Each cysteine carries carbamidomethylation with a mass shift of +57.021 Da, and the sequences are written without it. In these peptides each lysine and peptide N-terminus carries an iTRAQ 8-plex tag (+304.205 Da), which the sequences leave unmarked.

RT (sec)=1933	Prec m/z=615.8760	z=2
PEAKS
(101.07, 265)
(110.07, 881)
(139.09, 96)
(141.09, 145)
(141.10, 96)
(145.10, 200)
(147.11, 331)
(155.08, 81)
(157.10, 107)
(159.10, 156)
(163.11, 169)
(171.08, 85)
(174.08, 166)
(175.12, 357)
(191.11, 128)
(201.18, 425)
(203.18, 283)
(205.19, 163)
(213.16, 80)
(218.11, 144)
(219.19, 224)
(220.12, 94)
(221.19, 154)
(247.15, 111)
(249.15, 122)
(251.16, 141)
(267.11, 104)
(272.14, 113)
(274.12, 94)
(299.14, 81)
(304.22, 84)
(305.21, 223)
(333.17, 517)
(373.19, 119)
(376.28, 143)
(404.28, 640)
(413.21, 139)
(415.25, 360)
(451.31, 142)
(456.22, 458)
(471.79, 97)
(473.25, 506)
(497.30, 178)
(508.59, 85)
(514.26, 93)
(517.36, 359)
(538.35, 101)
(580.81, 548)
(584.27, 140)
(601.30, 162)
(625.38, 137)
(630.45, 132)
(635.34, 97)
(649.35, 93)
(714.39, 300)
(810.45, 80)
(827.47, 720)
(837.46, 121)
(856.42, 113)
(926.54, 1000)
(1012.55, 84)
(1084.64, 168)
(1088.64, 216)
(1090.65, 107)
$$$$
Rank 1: VLIQPSNR
Match confidence: firm, 98%
Chemical formula: C47[13C]7H95N16[15N]O15
Calculated mass: 1229.7399 Da
Bond coverage: 5 of 7
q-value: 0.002
Precursor neutral mass: 1229.737 Da
Peak annotations: 101.07 immonium Q; 175.12 y1+; 272.14 y2-NH3+; 299.14 int. PSN; 376.28 a1+; 404.28 b1+; 456.22 y4-NH3+; 473.25 y4+; 517.36 b2+; 584.27 y5-NH3+; 601.30 y5+; 630.45 b3+; 714.39 y6+; 810.45 y7-NH3+; 827.47 y7+

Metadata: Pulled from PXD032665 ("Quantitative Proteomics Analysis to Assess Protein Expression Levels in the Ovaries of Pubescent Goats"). Sample from Capra hircus. Sample conditions: strain: Anhui white goat; material: ovary; itraq mix: prepubertal and pubertal ovaries. The protease here was trypsin. Instrument used: Q Exactive HF.